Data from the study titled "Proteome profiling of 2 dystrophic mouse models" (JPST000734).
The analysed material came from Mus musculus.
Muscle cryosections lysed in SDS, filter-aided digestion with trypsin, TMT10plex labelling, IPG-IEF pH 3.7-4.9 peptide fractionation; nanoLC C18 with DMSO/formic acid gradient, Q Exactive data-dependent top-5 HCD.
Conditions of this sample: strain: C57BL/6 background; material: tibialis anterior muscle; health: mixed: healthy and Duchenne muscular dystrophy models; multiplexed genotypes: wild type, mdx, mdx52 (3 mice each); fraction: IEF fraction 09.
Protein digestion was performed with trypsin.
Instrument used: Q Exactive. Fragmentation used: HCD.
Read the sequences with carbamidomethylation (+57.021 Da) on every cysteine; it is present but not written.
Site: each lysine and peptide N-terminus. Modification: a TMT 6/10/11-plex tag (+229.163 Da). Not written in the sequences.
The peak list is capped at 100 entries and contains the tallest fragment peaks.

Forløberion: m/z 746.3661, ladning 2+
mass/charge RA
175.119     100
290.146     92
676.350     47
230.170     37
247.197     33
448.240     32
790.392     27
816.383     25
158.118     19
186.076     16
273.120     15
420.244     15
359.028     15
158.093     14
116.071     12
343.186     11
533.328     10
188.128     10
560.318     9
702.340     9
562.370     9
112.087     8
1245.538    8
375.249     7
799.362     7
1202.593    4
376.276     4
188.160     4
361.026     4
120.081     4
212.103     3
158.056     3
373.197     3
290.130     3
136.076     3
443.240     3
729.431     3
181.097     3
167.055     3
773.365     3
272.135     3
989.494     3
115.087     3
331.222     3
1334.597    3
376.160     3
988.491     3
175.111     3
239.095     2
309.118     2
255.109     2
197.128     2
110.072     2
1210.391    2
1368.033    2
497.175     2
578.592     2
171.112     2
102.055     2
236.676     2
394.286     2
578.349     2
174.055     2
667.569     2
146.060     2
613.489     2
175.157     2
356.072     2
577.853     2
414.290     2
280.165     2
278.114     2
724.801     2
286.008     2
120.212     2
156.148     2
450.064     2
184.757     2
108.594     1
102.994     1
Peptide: W(diox)IDNPTVDDR
Reliability: very likely, 90%
Precursor error: -1.9 ppm; Bond coverage: 6 of 9; From protein: Vinculin (Vcl, Q64727); Location: 503-512; Neutral mass: 1490.718 Da
Labelled peaks: 175.119 -> y1 | 290.146 -> y2 | 676.350 -> b3 | 230.170 -> cleaved tag | 448.240 -> b1 | 790.392 -> b4 | 816.383 -> y7 | 273.120 -> y2-NH3 | 420.244 -> a1 | 158.093 -> y1-NH3 | 533.328 -> a2 | 702.340 -> y6 | 112.087 -> imm(R-NH3) | 799.362 -> y7-NH3 | 1202.593 -> b8 | 212.103 -> internal NP | 773.365 -> b4-NH3 | 272.135 -> y2-H2O | 989.494 -> b6 M+1 | 988.491 -> b6